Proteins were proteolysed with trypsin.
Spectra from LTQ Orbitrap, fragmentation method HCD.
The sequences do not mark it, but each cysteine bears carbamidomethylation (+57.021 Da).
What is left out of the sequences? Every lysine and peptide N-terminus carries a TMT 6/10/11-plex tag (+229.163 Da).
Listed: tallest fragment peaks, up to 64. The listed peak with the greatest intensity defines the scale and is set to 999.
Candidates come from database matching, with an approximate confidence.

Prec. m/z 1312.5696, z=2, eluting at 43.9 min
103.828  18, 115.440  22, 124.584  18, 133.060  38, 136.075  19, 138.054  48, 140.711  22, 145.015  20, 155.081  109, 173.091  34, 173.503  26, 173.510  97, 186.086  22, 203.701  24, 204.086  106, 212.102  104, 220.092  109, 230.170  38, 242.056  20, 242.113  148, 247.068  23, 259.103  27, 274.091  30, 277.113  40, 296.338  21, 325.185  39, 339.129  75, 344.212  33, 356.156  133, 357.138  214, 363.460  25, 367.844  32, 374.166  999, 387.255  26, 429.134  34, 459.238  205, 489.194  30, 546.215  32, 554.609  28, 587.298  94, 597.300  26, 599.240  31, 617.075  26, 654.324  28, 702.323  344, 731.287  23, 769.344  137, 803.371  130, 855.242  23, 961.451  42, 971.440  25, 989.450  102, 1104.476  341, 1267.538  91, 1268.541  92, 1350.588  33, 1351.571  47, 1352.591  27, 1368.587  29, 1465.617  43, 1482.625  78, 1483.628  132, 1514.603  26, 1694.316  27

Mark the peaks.
133.060 = y1, 220.092 = y2, 277.113 = y3, 374.166 = y4, 489.194 = y5, 546.215 = y6, 731.287 = y8, 344.212 = b1, 459.238 = b2, 587.298 = b3, 702.323 = b4, 803.371 = b5, 989.450 = b6, 1104.476 = b7, 1267.538 = b8, 1368.587 = b9, 1482.625 = b10, 259.103 = y3-H2O, 356.156 = y4-H2O, 357.138 = y4-NH3, 971.440 = b6-H2O, 1351.571 = b9-NH3, 961.451 = a6, 155.081 = int PG, 186.086 = int GQ, 212.102 = int NP, 242.113 = int PGS, 325.185 = int PNL, 597.300 = int PNLSGQ, 136.075 = immonium Y, 230.170 = intact tag, 1268.541 = b8 iso1, 1483.628 = b10 iso1

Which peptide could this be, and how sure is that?
NDQDTWDYTNPNLSGQGDPGSN
Assignment confidence: 99%

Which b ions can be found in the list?
b1, b2, b3, b4, b5, b6, b7, b8, b9 and b10.